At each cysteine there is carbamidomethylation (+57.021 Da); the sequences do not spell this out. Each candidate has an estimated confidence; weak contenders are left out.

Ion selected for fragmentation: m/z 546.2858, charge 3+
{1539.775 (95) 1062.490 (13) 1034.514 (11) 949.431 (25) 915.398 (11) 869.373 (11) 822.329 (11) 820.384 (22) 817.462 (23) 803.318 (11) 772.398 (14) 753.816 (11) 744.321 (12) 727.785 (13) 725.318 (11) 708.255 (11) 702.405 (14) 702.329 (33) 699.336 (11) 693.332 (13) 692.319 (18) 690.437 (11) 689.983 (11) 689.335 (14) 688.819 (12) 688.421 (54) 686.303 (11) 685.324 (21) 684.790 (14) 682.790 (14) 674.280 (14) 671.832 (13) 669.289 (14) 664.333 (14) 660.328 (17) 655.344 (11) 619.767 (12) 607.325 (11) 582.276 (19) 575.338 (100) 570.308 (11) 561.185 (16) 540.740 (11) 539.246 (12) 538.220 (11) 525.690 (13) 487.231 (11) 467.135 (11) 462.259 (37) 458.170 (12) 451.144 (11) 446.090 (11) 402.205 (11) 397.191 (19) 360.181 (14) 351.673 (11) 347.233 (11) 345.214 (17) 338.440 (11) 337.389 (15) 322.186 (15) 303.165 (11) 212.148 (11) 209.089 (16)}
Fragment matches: 347.233 [y3 +ISK], 462.259 [y4 +D], 575.338 [y5 +I], 688.421 [y6 +L], 817.462 [y7 +E], 692.319 [b6], 820.384 [b7 +Q], 949.431 [b8 +E], 1062.490 [b9 +L], 689.335 [y12-H2O++], 1034.514 [a9], 451.144 [int(YN[Deamidated]GD)]
Leading candidate: KLYN[Deamidated]GDQELIDISK
Posterior probability: 0.80
Also possible: nothing close
Neutral mass: 1635.836 Da

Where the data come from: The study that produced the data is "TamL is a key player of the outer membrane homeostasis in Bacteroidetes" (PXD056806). This sample is of Flavobacterium johnsoniae origin. Sample details: medium: CYE medium. The peptides come from proteins digested with trypsin. The experiment used timsTOF Pro as its mass spectrometer.